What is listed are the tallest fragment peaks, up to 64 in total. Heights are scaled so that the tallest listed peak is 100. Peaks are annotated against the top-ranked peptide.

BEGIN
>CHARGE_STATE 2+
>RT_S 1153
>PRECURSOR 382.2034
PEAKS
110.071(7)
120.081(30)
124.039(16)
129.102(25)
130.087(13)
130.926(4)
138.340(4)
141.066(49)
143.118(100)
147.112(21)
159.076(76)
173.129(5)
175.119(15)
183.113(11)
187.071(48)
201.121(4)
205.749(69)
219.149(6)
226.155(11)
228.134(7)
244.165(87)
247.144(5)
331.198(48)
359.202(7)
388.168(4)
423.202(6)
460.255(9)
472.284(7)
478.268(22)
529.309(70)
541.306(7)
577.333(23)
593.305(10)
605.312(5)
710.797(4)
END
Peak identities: 147.11 y1, 244.17 y2, 331.20 y3, 478.27 y4, 577.33 y5, 187.07 b2, 129.10 y1-18, 130.09 y1-17, 226.16 y2-18, 460.26 y4-18, 159.08 a2, 219.15 internal VF-28, 247.14 internal VF, 120.08 immonium F
Best hit: GEVFSPK (confident, 99%)
Modified residues: none
Calculated mass: 762.3912 Da
Bonds covered: 5 of 6
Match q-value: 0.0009
Protein: Chromosome partitioning protein ParB (PFDSM3638_01755, A0A5C0XQG6)
Species: Pyrococcus furiosus
Order not fixed by the main ion series: G1-E2

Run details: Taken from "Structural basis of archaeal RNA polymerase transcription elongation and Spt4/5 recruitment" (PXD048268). Biological source: Pyrococcus furiosus. The sample: material: His-tag affinity eluate from cell lysate; genotype: His-tagged rpoD (RNA polymerase subunit D); treatment: pulldown bait: His-tagged RNA polymerase; time: 12 hours growth; medium: half-strength SME with yeast extract, peptone, pyruvate; setting: 95 °C, anaerobic. Enzymatic digestion was performed using trypsin. Mass spectrometer used: Q Exactive HF.